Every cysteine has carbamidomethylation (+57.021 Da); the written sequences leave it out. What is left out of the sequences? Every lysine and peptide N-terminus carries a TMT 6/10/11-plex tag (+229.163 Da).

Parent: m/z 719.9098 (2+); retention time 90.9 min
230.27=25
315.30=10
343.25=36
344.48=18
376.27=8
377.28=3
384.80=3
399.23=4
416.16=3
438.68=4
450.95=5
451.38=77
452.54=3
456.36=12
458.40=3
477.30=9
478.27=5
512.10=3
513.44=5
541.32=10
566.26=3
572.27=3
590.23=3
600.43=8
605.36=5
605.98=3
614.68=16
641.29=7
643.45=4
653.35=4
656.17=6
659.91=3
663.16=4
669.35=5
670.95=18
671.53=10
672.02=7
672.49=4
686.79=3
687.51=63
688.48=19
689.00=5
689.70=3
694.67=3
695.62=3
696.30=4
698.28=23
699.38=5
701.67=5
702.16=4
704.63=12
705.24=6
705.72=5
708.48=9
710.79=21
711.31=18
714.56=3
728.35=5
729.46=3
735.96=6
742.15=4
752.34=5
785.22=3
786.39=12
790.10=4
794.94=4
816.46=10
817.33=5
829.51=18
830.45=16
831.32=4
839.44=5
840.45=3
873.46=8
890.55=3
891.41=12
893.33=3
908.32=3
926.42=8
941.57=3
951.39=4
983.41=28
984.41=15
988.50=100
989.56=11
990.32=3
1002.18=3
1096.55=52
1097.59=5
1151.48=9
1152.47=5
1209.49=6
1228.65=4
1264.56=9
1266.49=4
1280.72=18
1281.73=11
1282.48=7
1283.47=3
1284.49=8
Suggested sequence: LLGSSVSDYIR [very high]
Molecular formula: C61[13C]4H108N15[15N]O20; Matched intensity: 53%; Bonds covered: 10 of 10; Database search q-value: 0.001; Source protein: UspA domain-containing protein (PCC_0638, B1X544); Location: 255-265; Precursor neutral mass: 1437.805 Da; Residues whose order the peaks leave open: none
Identified fragments: 315.30 (a1), 343.25 (b1), 451.38 (y3), 452.54 (y3 M+1), 456.36 (b2), 513.44 (b3), 566.26 (y4), 600.43 (b4), 653.35 (y5), 669.35 (b5-H2O), 687.51 (b5), 688.48 (b5 M+1), 710.79 (precursor-H2O++), 752.34 (y6), 786.39 (b6), 839.44 (y7), 840.45 (y7 M+1), 873.46 (b7), 926.42 (y8), 983.41 (y9), 984.41 (y9 M+1), 988.50 (b8), 989.56 (b8 M+1), 1096.55 (y10), 1097.59 (y10 M+1), 1151.48 (b9), 1152.47 (b9 M+1), 1264.56 (b10)

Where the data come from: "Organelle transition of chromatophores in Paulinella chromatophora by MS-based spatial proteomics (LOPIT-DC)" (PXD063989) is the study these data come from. The biological material was derived from Paulinella chromatophora. Experimental condition: material: cells; channels: 10 differential centrifugation fractions plus whole cell lysate. Cleaved with trypsin. Note that the data were acquired on Orbitrap Fusion Lumos with CID fragmentation. Fragment masses are of low resolution, good to about 0.5 m/z.